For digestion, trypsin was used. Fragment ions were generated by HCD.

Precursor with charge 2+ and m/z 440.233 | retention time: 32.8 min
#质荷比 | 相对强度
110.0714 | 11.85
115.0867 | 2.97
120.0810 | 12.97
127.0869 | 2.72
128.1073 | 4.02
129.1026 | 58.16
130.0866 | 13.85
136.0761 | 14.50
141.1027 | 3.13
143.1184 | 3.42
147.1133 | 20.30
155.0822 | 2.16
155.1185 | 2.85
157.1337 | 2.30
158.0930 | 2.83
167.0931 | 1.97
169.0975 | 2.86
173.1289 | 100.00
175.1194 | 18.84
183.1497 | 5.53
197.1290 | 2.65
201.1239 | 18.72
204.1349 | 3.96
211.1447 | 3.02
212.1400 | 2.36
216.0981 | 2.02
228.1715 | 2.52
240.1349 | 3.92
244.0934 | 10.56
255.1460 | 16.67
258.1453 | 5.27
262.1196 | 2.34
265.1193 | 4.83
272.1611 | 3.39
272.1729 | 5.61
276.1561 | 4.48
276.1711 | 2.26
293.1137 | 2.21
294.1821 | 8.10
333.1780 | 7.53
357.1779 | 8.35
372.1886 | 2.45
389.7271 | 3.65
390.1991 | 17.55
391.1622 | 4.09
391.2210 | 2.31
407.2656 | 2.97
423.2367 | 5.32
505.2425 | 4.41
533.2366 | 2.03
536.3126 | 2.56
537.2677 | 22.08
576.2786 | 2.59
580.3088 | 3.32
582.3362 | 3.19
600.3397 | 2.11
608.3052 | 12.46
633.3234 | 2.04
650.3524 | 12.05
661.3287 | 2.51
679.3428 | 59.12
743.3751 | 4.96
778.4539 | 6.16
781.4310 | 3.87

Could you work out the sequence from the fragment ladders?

Neutral mass 878.451 Da (precursor m/z 440.233, 2+).

y series from the C-terminal end, starting value H2O + H+ (19.018):
y1 147.1133: +128.0955 = K
y2 276.1561: +129.0428 = E
y3 333.1780: +57.0219 = G
y4 390.1991: +57.0211 = G
y5 537.2677: +147.0686 = F
y6 608.3052: +71.0375 = A
y7 679.3428: +71.0376 = A
Whole peptide (MH+) minus the last y ion: 200.12 = a gap that fits L/I + S, or T + V (order open)

b ladder from the N-terminus, baseline proton = 1.007:
b2 201.1239: +200.1166 = a gap that fits L/I + S, or T + V (order open)
b3 272.1611: +71.0372 = A

Together the steps give [200.1166]AAFGGEK, with each open stretch written as its mass.

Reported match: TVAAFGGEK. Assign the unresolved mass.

Gap 200.1166 -> TV (200.116)
Total: 878.450 Da calculated, 878.451 Da from the precursor.

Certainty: confident, 99%
Ions assigned:
120.0810 F immonium
129.1026 y1-H2O
130.0866 y1-NH3
147.1133 y1
173.1289 a2
201.1239 b2
244.0934 internal GGE
258.1453 y2-H2O
262.1196 internal FGG
272.1611 b3
276.1561 y2
333.1780 y3
372.1886 y4-H2O
390.1991 y4
391.1622 internal FGGE
537.2677 y5
608.3052 y6
661.3287 y7-H2O
679.3428 y7